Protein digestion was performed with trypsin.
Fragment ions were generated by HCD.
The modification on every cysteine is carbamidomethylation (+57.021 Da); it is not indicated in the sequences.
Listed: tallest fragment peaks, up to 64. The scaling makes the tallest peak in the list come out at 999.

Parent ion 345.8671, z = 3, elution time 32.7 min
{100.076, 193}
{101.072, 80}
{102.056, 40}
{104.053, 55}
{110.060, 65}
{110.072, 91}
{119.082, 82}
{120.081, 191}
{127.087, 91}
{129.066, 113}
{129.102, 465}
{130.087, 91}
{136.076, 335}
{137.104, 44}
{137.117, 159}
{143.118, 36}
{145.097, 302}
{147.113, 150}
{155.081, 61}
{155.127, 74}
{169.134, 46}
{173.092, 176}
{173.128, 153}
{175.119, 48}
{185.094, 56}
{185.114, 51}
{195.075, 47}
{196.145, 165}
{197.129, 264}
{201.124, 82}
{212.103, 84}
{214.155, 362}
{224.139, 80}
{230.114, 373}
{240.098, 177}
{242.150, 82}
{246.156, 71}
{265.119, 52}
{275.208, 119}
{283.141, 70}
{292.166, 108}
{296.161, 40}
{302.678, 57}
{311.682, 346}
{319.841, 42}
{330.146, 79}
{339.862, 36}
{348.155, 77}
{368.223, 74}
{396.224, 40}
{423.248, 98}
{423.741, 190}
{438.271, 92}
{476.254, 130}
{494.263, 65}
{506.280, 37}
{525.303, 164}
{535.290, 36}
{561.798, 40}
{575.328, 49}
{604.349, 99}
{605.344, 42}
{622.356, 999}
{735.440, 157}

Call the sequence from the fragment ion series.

With a charge of 3+, the precursor at m/z 345.8671 amounts to 1034.579 Da as a neutral molecule.

In the y series, reading runs from the C-terminus and begins at water plus a proton (19.018):
y1 147.113: +128.095 = K
y2 275.208: +128.095 = K
y3 438.271: +163.063 = Y
y4 525.303: +87.032 = S
y5 622.356: +97.053 = P
y6 735.440: +113.084 = L/I
From the final y ion to the full peptide (MH+): 300.15 = a gap, not read here

Together the steps give <gap 300.15>LPSYKK, with each open stretch written as its mass. L = Leu or Ile.

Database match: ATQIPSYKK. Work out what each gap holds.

ATQ accounts for the 300.15 gap (calc. 300.143).
Peptide mass: 1034.576 Da (calculated).

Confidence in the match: 0.99
Assigned peaks: 101.072 Imm-Q, 129.102 y1-H2O+, 130.087 y1-NH3+, 136.076 Imm-Y, 145.097 a2+, 147.113 y1+, 155.081 b2-H2O+, 173.092 b2+, 185.094 int. PS, 212.103 int. TQ-H2O, 214.155 int. QI-CO, 230.114 int. TQ, 242.150 int. QI, 275.208 y2+, 283.141 b3-H2O+, 292.166 int. YK, 302.678 y5-H2O++, 311.682 y5++, 330.146 int. PSY-H2O, 339.862 precursor-H2O+++, 348.155 int. PSY, 368.223 y6++, 396.224 b4-H2O+, 423.248 y7-H2O++, 423.741 y7-NH3++, 438.271 y3+, 476.254 int. PSYK, 494.263 b5-NH3+, 525.303 y4+, 604.349 y5-H2O+, 622.356 y5+, 735.440 y6+